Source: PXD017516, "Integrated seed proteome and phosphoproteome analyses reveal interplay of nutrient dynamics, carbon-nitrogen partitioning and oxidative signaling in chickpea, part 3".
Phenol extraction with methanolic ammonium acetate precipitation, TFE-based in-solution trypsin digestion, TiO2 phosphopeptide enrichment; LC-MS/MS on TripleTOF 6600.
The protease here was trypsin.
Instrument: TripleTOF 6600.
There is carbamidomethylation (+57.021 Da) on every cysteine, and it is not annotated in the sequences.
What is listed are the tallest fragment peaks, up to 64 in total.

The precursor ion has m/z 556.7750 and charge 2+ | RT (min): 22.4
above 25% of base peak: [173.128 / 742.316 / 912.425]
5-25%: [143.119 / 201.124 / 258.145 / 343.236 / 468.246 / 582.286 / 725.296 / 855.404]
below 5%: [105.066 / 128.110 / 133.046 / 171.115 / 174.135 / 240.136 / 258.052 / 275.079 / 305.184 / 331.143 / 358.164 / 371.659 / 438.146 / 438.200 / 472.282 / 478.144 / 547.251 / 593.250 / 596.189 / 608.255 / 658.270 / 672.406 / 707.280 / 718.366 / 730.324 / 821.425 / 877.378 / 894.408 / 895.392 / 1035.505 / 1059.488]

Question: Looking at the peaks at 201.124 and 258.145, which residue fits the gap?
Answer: It works out to 57.021, which fits glycine (G) (residue mass 57.021).

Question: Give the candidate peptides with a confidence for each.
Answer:
1) SIGICNYGTK, probability 99%

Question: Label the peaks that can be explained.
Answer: 912.425 = y8; 173.128 = a2; 742.316 = y6; 201.124 = b2; 468.246 = y4; 143.119 = internal IG-CO; 258.145 = b3; 855.404 = y7; 582.286 = y5; 725.296 = y6-NH3; 894.408 = y8-H2O; 171.115 = internal IG; 240.136 = b3-H2O; 275.079 = internal CN; 895.392 = y8-NH3; 305.184 = y3; 331.143 = internal GIC; 438.146 = internal CNY

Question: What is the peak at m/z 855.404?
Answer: The signal at m/z 855.404 is annotated y7: the last 7 residues (ICNYGTK), charge 1+.

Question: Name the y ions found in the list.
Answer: y3, y4, y5, y6, y7 and y8.

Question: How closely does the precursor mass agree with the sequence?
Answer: The mass error is +2.0 ppm, as the calculated m/z is 556.7739.

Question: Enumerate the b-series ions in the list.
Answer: b2 and b3.